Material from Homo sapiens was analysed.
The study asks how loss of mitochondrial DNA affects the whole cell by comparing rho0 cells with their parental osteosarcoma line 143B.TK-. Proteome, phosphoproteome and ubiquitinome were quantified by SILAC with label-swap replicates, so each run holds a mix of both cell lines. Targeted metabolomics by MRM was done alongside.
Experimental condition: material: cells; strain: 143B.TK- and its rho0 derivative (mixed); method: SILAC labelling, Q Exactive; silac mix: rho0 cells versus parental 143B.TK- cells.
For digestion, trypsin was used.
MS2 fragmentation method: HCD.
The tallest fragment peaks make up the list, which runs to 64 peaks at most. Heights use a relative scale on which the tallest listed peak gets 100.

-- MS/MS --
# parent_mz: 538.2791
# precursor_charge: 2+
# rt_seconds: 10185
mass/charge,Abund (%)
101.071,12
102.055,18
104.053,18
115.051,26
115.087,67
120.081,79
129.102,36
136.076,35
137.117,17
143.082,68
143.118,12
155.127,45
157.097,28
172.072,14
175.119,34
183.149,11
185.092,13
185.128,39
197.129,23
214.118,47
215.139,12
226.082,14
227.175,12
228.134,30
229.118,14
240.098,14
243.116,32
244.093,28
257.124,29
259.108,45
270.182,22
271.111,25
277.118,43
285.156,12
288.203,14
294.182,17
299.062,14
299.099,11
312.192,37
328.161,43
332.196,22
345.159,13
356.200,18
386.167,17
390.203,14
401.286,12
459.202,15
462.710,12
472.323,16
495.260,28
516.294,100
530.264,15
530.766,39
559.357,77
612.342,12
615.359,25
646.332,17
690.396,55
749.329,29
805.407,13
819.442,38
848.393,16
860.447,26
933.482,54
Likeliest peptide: (+43.01)-VNEMSAILR
Confidence: 0.90
Molecular formula: C44H78N14O15S; Calculated monoisotopic mass: 1074.5492 Da; Error: -5.1 ppm; Share of listed intensity explained: 30%; Source protein: BLOC-1-related complex subunit 5 (BORCS5, Q969J3); Location: 149-157; Protein's organism: Homo sapiens
Peak assignments:
| m/z | ion |
|---|---|
| 559.357 | y5 |
| 143.082 | b1 |
| 115.087 | a1 |
| 690.396 | y6 |
| 933.482 | y8 |
| 819.442 | y7 |
| 175.119 | y1 |
| 257.124 | b2 |
| 102.055 | immonium E |
| 104.053 | immonium M |
| 386.167 | b3 |
| 472.323 | y4 |
| 240.098 | b2-NH3 |
| 288.203 | y2 |
| 401.286 | y3 |